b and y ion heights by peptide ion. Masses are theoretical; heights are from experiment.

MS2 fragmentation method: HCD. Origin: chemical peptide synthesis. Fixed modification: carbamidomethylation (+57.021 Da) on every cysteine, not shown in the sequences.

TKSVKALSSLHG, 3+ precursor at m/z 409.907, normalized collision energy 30
213.098; 100.0 "y2" | 230.150; 30.0 "b2" | 272.676; 3.0 "b5(2+)" | 307.169; 6.0 "y6(2+)"
308.195; 8.0 "b6(2+)" | 317.182; 9.0 "b3" | 326.182; 11.0 "y3" | 364.737; 7.0 "b7(2+)"
406.735; 61.0 "y8(2+)" | 413.214; 20.0 "y4" | 416.250; 11.0 "b4" | 451.769; 2.0 "b9(2+)"
456.269; 6.0 "y9(2+)" | 499.785; 80.0 "y10(2+)" | 500.246; 80.0 "y5" | 508.311; 3.0 "b10(2+)"
544.345; 9.0 "b5" | 563.833; 15.0 "y11(2+)" | 613.330; 45.0 "y6" | 615.382; 6.0 "b6"
684.367; 55.0 "y7" | 812.462; 24.0 "y8" | 902.531; 5.0 "b9" | 911.531; 2.0 "y9"

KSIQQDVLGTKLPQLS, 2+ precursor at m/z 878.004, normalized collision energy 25
216.134; 2.0 "b2" | 329.218; 6.0 "b3" | 444.245; 100.0 "y4" | 457.277; 4.0 "b4"
557.329; 14.0 "y5" | 585.336; 4.0 "b5" | 656.385; 12.0 "b12(2+)" | 685.424; 8.0 "y6"
700.362; 10.0 "b6" | 704.912; 10.0 "b13(2+)" | 768.941; 30.0 "b14(2+)" | 786.472; 4.0 "y7"
799.431; 14.0 "b7" | 813.957; 4.0 "y15(2+)" | 825.483; 60.0 "b15(2+)" | 843.493; 18.0 "y8"
912.515; 20.0 "b8" | 956.578; 12.0 "y9" | 969.536; 4.0 "b9" | 1055.646; 6.0 "y10"
1070.584; 10.0 "b10" | 1170.673; 4.0 "y11" | 1198.679; 12.0 "b11" | 1298.731; 4.0 "y12"
1311.763; 36.0 "b12"

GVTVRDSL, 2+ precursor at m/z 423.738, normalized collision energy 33
132.102; 4.0 "y1" | 157.097; 12.0 "b2" | 219.134; 1.0 "y2" | 258.145; 3.0 "b3"
345.693; 1.0 "y6(2+)" | 358.190; 1.0 "b7(2+)" | 490.262; 19.0 "y4" | 513.314; 1.0 "b5"
589.330; 25.0 "y5" | 628.341; 2.0 "b6" | 690.378; 100.0 "y6" | 715.373; 2.0 "b7"

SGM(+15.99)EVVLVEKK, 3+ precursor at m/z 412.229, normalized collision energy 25
138.108; 3.0 "y2(2+)" | 145.061; 24.0 "b2" | 147.113; 15.0 "y1" | 252.163; 12.0 "y4(2+)"
275.208; 33.0 "y2" | 292.096; 12.0 "b3" | 308.705; 32.0 "y5(2+)" | 358.239; 11.0 "y6(2+)"
404.250; 37.0 "y3" | 407.773; 6.0 "y7(2+)" | 421.139; 27.0 "b4" | 472.295; 24.0 "y8(2+)"
503.319; 98.0 "y4" | 520.207; 72.0 "b5" | 545.812; 49.0 "y9(2+)" | 574.323; 50.0 "y10(2+)"
616.403; 100.0 "y5" | 619.276; 40.0 "b6" | 715.471; 34.0 "y6" | 732.360; 11.0 "b7"
814.540; 9.0 "y7" | 943.582; 6.0 "y8"

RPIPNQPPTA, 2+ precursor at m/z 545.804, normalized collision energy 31
191.103; 4.0 "y2" | 254.161; 13.0 "b2" | 288.155; 14.0 "y3" | 289.674; 5.0 "b5(2+)"
353.703; 15.0 "b6(2+)" | 367.245; 34.0 "b3" | 385.208; 85.0 "y4" | 402.230; 4.0 "b7(2+)"
501.280; 2.0 "b9(2+)" | 578.341; 15.0 "b5" | 706.399; 100.0 "b6" | 724.362; 3.0 "y7"

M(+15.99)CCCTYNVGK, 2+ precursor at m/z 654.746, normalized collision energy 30
147.113; 24.0 "y1" | 204.134; 100.0 "y2" | 303.203; 30.0 "y3" | 308.073; 35.0 "b2"
417.246; 32.0 "y4" | 468.104; 21.0 "b3" | 501.213; 7.0 "y8(2+)" | 580.309; 29.0 "y5"
681.357; 28.0 "y6" | 841.387; 36.0 "y7" | 892.246; 8.0 "b6" | 1001.418; 60.0 "y8"
1006.289; 9.0 "b7" | 1161.449; 18.0 "y9"

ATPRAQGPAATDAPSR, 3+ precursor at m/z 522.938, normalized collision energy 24
173.092; 21.0 "b2" | 323.661; 8.0 "y6(2+)" | 341.685; 1.0 "b7(2+)" | 359.204; 10.0 "y3"
390.212; 4.0 "b8(2+)" | 425.730; 14.0 "b9(2+)" | 430.241; 16.0 "y4" | 443.225; 7.0 "y9(2+)"
461.249; 12.0 "b10(2+)" | 471.736; 4.0 "y10(2+)" | 511.773; 7.0 "b11(2+)" | 545.268; 24.0 "y5"
569.286; 4.0 "b12(2+)" | 604.805; 2.0 "b13(2+)" | 625.342; 5.0 "b6" | 646.315; 24.0 "y6"
682.363; 8.0 "b7" | 697.860; 100.0 "y14(2+)" | 717.353; 13.0 "y7" | 788.390; 6.0 "y8"
850.453; 7.0 "b9" | 921.490; 5.0 "b10" | 942.464; 1.0 "y10"

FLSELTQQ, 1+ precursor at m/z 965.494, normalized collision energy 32
147.076; 47.4 "y1" | 261.160; 100.0 "b2" | 275.135; 63.1 "y2" | 348.192; 51.3 "b3"
376.183; 56.6 "y3" | 477.234; 92.1 "b4" | 489.267; 22.4 "y4" | 590.318; 30.3 "b5"
691.366; 22.4 "b6" | 705.341; 5.3 "y6" | 819.425; 7.9 "b7"

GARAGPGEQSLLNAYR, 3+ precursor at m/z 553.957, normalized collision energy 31
129.066; 6.0 "b2" | 175.119; 18.0 "y1" | 255.643; 6.0 "b6(2+)" | 284.154; 2.0 "b7(2+)"
285.167; 5.0 "b3" | 318.677; 2.0 "y5(2+)" | 338.182; 10.0 "y2" | 348.675; 16.0 "b8(2+)"
356.204; 3.0 "b4" | 409.219; 15.0 "y3" | 412.704; 8.0 "b9(2+)" | 413.226; 16.0 "b5"
456.220; 15.0 "b10(2+)" | 510.278; 5.0 "b6" | 512.762; 5.0 "b11(2+)" | 523.262; 76.0 "y4"
547.285; 2.0 "y9(2+)" | 567.300; 25.0 "b7" | 569.304; 2.0 "b12(2+)" | 636.346; 100.0 "y5"
661.844; 2.0 "b14(2+)" | 688.352; 4.0 "y13(2+)" | 696.342; 45.0 "b8" | 743.376; 3.0 "b15(2+)"
749.430; 31.0 "y6" | 824.401; 13.0 "b9" | 836.462; 47.0 "y7" | 911.433; 15.0 "b10"
964.521; 5.0 "y8" | 1024.517; 8.0 "b11" | 1150.585; 1.0 "y10"

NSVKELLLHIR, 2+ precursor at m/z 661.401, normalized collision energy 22
175.119; 42.2 "y1" | 202.082; 17.8 "b2" | 288.203; 24.4 "y2" | 301.151; 48.9 "b3"
425.262; 71.1 "y3" | 511.329; 60.0 "y8(2+)" | 538.346; 57.8 "y4" | 558.288; 31.1 "b5"
560.864; 44.4 "y9(2+)" | 604.380; 31.1 "y10(2+)" | 651.430; 40.0 "y5" | 671.372; 24.4 "b6"
764.514; 44.4 "y6" | 784.456; 20.0 "b7" | 893.557; 100.0 "y7" | 897.540; 22.2 "b8"
1021.652; 60.0 "y8" | 1034.599; 17.8 "b9" | 1147.683; 22.2 "b10"